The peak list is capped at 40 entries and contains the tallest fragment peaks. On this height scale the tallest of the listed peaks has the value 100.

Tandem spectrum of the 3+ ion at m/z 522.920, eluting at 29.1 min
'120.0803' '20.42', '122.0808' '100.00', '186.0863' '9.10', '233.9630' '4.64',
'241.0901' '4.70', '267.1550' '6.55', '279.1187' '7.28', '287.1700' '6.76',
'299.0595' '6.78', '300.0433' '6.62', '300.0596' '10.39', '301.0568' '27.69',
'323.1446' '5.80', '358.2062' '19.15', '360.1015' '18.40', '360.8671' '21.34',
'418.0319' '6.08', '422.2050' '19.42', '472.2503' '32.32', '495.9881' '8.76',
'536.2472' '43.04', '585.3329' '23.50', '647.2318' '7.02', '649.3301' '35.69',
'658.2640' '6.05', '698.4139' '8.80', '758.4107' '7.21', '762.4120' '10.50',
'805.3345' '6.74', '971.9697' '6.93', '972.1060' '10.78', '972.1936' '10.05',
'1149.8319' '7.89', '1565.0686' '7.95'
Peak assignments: {"immonium F": 120.0803, "b2": 186.0863, "y3-64": 287.1700, "y4-64": 358.2062, "DED internal": 360.1015, "y4": 422.2050, "y5-64": 472.2503, "y5": 536.2472, "y6-64": 585.3329, "y6": 649.3301, "b6": 658.2640, "y7-64": 698.4139, "y7": 762.4120, "b7": 805.3345}
Best candidate: ANDEDLFILNAGM[Oxidation]K (prob. 90%)
Bond coverage: 6 of 13
Protein match: Heat shock protein 70 (SS50377_16516, V6LGV5)
Precursor neutral mass: 1565.738 Da
Residues whose order the peaks leave open: A1-N2, D3-L6, A11-K14

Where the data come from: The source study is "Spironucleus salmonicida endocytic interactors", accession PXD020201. Source organism: Spironucleus salmonicida. The study looks at the endocytic system of Giardia lamblia and related metamonads, including clathrin heavy chain (CHC) and light chain across lineages. For Spironucleus salmonicida, HA-tagged CHC interactors were identified by native (non-cross-linked) co-immunoprecipitation, with co-IPs from non-transgenic wild-type parasites as controls. Experimental condition: extract: native anti-HA co-immunoprecipitation eluate. The digestion used trypsin. The measurements were made on Orbitrap Fusion Lumos.